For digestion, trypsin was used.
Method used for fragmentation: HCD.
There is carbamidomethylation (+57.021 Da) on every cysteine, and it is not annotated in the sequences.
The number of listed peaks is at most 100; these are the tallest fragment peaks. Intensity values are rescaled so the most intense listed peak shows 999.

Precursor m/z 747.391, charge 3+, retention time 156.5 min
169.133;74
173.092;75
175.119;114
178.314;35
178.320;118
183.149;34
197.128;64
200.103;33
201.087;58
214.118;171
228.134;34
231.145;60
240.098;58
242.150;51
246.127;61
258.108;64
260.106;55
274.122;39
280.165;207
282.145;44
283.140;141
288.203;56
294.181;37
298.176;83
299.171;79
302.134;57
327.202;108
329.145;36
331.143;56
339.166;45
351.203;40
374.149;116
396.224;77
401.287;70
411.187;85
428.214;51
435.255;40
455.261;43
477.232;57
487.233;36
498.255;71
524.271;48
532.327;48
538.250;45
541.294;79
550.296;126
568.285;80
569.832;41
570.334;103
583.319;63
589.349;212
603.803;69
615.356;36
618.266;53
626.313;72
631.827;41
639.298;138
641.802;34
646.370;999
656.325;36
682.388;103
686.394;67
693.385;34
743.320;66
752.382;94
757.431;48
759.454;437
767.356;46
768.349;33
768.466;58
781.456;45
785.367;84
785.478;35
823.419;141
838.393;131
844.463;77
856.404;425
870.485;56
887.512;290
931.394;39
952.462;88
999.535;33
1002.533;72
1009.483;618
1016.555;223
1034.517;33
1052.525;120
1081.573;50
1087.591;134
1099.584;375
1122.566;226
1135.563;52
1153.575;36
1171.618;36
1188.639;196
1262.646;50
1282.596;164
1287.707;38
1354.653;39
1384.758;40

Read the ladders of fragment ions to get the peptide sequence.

From precursor m/z 747.391 and charge 3+, the neutral mass comes to 2239.151 Da.

From a start of water plus a proton (19.018), the y ions read from the C-terminal end:
y1 175.119: +156.101 = R
y2 288.203: +113.084 = L/I
y3 401.287: +113.084 = L/I
y4 532.327: +131.040 = M
y5 589.349: +57.022 = G
y6 646.370: +57.021 = G
y7 759.454: +113.084 = L/I
y8 887.512: +128.058 = Q
y9 1016.555: +129.043 = E
y10 1087.591: +71.036 = A
y11 1188.639: +101.048 = T
y12 1287.707: +99.068 = V
y13 1384.758: +97.051 = P
What is left from the last y ion to MH+: 855.40 = a stretch of undetermined residues

We read the b series from the N-terminus, starting from a proton (1.007):
b 299.171: +298.164 = a stretch of undetermined residues
b 428.214: +129.043 = E
b 541.294: +113.080 = L/I
b 656.325: +115.031 = D
b 785.367: +129.042 = E
b 856.404: +71.037 = A
b 1052.525: +196.121 = a gap that could be P + V
b 1153.575: +101.050 = T

So far the sequence reads [gap 298.164]ELDEAPVTAEQLGGMLLR, with masses in place of the unread parts. Leu and Ile weigh the same, so both are written L.

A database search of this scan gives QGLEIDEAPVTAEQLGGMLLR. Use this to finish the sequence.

The gap of 298.164 is QGL, calculated 298.164.
The whole peptide comes to 2239.152 Da, against 2239.151 measured.

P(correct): 99%
Fragment assignments: 175.12 y1, 288.20 y2, 401.29 y3, 532.33 y4, 589.35 y5, 646.37 y6, 759.45 y7, 887.51 y8, 1016.56 y9, 1087.59 y10, 1188.64 y11, 1287.71 y12, 1384.76 y13, 299.17 b3, 428.21 b4, 541.29 b5, 656.33 b6, 785.37 b7, 856.40 b8, 1052.53 b10, 1153.58 b11, 870.49 y8-NH3, 999.54 y9-NH3, 1171.62 y11-NH3, 282.15 b3-NH3, 411.19 b4-NH3, 524.27 b5-NH3, 639.30 b6-NH3, 767.36 b7-H2O, 838.39 b8-H2O, 1034.52 b10-H2O, 1135.56 b11-H2O, 169.13 internal-PV-CO, 173.09 internal-TA, 197.13 internal-PV, 201.09 internal-EA, 228.13 internal-LGG, 240.10 internal-EQ-H2O, 242.15 internal-QL, 258.11 internal-EQ, 280.17 internal-PVT-H2O, 298.18 internal-PVT, 302.13 internal-TAE, 329.15 internal-AEQ, 498.26 internal-PVTAE, 626.31 internal-PVTAEQ